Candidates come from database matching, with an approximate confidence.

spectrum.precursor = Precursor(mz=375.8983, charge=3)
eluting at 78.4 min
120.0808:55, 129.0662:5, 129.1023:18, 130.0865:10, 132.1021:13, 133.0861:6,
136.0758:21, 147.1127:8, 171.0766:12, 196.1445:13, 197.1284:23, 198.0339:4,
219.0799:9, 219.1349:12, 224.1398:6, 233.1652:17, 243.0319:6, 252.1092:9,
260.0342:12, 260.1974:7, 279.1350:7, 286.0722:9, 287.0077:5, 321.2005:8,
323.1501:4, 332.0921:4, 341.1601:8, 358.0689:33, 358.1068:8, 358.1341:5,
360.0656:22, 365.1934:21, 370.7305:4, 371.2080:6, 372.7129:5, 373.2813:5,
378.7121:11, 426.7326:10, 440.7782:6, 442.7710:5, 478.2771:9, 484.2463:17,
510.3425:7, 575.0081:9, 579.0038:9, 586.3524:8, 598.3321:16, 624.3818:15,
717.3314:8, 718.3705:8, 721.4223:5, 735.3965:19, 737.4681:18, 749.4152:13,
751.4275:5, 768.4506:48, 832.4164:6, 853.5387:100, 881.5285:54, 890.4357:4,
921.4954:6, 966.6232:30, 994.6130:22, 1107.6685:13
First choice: QLFINHILK
Est. probability: 99%
Elemental formula: C54H88N14O12
Theoretical neutral mass: 1124.6706 Da
Matched intensity: 22%
Cleavages seen: 7 of 8
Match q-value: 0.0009
Protein: Oxysterol-binding protein-related protein 5 (OSBPL5, Q9H0X9)
Location: 871-879
Protein's organism: Homo sapiens
Neutral mass: 1124.673 Da
Residues the ladder does not order: Q1-L2
Fragment annotation:
147.11	y1
260.20	y2
373.28	y3
510.34	y4
624.38	y5
737.47	y6
442.77	y7++
129.10	y1-H2O
130.09	y1-NH3
224.14	b2-H2O
371.21	b3-H2O
598.33	b5-H2O
735.40	b6-H2O
120.08	Imm-F

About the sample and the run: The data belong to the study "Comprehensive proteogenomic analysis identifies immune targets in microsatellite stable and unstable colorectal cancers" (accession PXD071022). The sample was obtained from Homo sapiens. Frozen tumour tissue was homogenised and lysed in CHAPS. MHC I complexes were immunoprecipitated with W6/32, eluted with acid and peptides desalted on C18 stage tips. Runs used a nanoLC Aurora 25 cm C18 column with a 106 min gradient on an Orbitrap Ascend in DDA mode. Experimental condition: material: primary tumor tissue (colon); clinical group: colorectal adenocarcinoma; extract: HLA class I peptides (W6/32 immunoprecipitation). Proteolytic digestion was not part of the sample preparation. Note that the instrument was Orbitrap Ascend.